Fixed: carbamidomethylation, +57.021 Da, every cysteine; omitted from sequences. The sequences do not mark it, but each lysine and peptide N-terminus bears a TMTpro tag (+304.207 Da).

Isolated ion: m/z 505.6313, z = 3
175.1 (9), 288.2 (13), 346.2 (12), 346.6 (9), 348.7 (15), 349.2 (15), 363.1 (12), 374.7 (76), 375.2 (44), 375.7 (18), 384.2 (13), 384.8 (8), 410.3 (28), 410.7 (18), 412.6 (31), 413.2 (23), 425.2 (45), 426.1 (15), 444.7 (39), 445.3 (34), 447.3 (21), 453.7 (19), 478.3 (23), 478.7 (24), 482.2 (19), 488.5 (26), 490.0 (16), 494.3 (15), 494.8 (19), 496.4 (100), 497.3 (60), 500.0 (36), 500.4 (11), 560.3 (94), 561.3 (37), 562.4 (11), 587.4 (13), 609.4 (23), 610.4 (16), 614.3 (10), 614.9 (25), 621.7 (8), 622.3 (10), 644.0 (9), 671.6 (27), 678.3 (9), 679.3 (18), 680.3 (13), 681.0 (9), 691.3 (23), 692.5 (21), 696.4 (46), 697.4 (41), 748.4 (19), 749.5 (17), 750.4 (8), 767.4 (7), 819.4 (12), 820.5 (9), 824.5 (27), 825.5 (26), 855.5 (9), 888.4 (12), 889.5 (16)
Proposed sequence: AALMGASLAHLR
Probability: 0.99
Competing matches: none
Molecular formula: C60[13C]7H116N18[15N]2O17S; Protein match: Zinc carboxypeptidase (KY5_1872c, A0A291Q522); Residues: 973-984; Species: Streptomyces formicae; Measured neutral mass: 1513.872 Da; Order taken from the database: A1-A2
Interpreted peaks:
175.1,y1
288.2,y2
348.7,y6++
384.2,y7++
410.3,b6++
412.6,y8++
425.2,y3
426.1,y3 isotope
444.7,b7-H2O++
447.3,b2
453.7,b7++
478.7,y9++
496.4,y4
500.0,precursor-H2O+++
560.3,b3
561.3,b3 isotope
609.4,y5
614.3,b10++
691.3,b4
696.4,y6
748.4,b5
767.4,y7
819.4,b6
824.5,y8
888.4,b7-H2O

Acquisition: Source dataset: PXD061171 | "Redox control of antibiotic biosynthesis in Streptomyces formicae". The sample was obtained from Streptomyces formicae. Experimental condition: material: whole-cell biomass; medium: SFM agar; time: 5 days growth. Digestion protease: trypsin. MS instrument: Orbitrap Eclipse | fragmentation: CID. Fragments were measured at unit resolution, so match them within 0.5 m/z.